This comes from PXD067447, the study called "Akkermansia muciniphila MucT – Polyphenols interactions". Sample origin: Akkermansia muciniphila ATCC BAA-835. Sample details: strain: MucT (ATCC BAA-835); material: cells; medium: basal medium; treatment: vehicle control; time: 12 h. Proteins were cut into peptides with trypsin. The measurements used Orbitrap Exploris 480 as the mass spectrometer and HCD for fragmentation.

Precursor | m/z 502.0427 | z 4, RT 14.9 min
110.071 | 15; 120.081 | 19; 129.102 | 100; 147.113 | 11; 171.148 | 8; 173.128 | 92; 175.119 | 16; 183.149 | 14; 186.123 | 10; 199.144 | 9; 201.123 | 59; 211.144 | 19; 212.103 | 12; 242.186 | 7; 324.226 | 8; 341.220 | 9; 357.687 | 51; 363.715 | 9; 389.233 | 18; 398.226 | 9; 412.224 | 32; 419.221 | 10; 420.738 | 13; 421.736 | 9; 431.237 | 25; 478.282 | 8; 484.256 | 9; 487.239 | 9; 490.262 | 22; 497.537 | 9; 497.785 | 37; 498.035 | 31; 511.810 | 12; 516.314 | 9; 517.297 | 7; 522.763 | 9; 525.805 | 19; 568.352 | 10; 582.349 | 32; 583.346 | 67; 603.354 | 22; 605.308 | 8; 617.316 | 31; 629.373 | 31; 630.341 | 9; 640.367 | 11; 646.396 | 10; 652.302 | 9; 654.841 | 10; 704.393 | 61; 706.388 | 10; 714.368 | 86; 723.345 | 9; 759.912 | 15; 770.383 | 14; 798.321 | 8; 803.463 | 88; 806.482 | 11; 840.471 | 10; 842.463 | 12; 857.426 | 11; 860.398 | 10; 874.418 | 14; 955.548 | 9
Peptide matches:
1) KRTDKPNPLLKPWQQR - 99%
Modified residues: none
Cleavages seen: 9 of 15
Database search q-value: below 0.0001
Protein's organism: Akkermansia muciniphila
Neutral mass: 2004.142 Da
Peak labels: 714.37 = y5, 583.35 = y9++, 357.69 = y5++, 497.79 = parent-NH3++++, 582.35 = b10++, 412.22 = b7-NH3++, 498.04 = parent-NH3++++ iso1, 617.32 = y4, 629.37 = b5, 431.24 = y3, 211.14 = internal-PL, 525.81 = b9++, 389.23 = y9+++, 175.12 = y1, 183.15 = internal-PL-CO, 420.74 = b7++, 212.10 = internal-PN, 842.46 = y6, 640.37 = y10++, 840.47 = b7, 646.40 = b11++, 421.74 = y6++, 955.55 = y7, 497.54 = parent-H2O++++, 484.26 = b4-NH3, 363.72 = b6++, 478.28 = y7++, 324.23 = internal-PLL, 242.19 = internal-LK, 517.30 = b9-NH3++